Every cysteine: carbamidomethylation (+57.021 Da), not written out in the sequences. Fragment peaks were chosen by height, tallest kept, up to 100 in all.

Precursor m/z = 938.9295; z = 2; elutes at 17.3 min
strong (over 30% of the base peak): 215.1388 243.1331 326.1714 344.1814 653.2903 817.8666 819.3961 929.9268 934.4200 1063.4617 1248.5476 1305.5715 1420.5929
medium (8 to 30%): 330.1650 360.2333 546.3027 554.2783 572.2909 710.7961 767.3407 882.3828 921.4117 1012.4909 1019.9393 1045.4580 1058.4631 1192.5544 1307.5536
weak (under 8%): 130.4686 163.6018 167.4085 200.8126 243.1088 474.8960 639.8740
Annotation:
819.40	y8
1420.59	y14
1305.57	y13
817.87	y16++
929.93	prec-H2O++
344.18	b3
653.29	y13++
326.17	b3-H2O
243.13	b2
1063.46	y10
1248.55	y12
215.14	a2
934.42	y9
767.34	y15++
360.23	y3
546.30	y5
330.17	internal TLD
572.29	b5
710.80	y14++
1045.46	y10-H2O
1058.46	b10
554.28	b5-H2O
882.38	y17++
243.11	internal GGQ
Peptide candidates: {"LETLDGGQEDGSEADRGK": "99%"}
Precursor mass error: -0.1 ppm; Explained intensity: 92%; Bonds covered: 11 of 17; From protein: Transient receptor potential cation channel subfamily V member 2 (TRPV2, Q9Y5S1); Residues: 12-29; Neutral mass: 1875.844 Da; Stretches of unproven order: G7-Q8, G11-E13, A14-D15, R16-K18

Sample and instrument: This sample is of Homo sapiens origin. Sample conditions: run type: fraction series; strain: MHCC97H; material: cells; health: hepatocellular carcinoma; method: Q Exactive, data-dependent LC-MS/MS; fraction: fraction 9. Peptides were fragmented with HCD.